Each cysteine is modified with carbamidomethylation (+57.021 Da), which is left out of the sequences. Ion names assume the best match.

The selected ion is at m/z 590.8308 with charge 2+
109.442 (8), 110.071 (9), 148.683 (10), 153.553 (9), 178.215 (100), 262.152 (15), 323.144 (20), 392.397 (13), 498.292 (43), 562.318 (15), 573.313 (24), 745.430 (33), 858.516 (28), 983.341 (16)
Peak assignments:
- 262.152: y2
- 745.430: y5
- 858.516: y6
- 498.292: y7²⁺
- 562.318: y8²⁺
- 323.144: b3
- 110.071: imm H
Putative peptide: GQHIK[+114.0429]QLSR - 0.99
Modified residues: a diglycine remnant of ubiquitin on K5 | Error: -0.2 ppm | Intensity explained: 47% | Bonds covered: 5 of 8 | Precursor neutral mass: 1179.647 Da

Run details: The sample originates from Homo sapiens. Protein cleavage by trypsin. Spectra from Orbitrap Fusion Lumos, fragmentation method HCD.